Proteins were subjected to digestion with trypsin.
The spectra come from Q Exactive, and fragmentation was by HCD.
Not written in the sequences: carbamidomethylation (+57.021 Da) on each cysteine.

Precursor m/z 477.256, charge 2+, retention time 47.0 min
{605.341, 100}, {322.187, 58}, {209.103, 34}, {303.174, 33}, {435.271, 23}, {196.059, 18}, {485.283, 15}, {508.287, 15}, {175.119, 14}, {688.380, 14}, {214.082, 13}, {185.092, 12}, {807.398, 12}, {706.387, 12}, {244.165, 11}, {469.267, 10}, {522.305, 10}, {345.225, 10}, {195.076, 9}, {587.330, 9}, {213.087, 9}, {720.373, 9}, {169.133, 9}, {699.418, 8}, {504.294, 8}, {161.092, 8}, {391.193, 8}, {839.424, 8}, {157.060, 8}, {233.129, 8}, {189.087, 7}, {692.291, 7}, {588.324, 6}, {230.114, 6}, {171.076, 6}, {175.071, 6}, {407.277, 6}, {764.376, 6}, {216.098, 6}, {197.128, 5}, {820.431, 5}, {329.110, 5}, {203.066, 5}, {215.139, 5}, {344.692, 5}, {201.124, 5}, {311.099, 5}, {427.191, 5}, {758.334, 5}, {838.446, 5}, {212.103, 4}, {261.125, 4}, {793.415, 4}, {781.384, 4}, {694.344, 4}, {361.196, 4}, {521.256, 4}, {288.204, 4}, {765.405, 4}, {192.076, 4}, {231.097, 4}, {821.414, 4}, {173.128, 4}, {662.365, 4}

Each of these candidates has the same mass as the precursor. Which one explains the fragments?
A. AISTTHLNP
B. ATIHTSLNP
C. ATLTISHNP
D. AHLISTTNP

Best fit: D

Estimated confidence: high
Fragment matches:
161.092 → internal ST-CO
171.076 → internal ST-H2O
173.128 → internal IS-CO
189.087 → internal ST
201.124 → internal IS
209.103 → b2
212.103 → y2-H2O
213.087 → y2-NH3
216.098 → internal TN
230.114 → y2
303.174 → b6-H2O++
322.187 → b3
407.277 → a4
435.271 → b4
504.294 → b5-H2O
522.305 → b5
605.341 → b6-H2O
706.387 → b7-H2O
820.431 → b8-H2O
821.414 → b8-NH3
838.446 → b8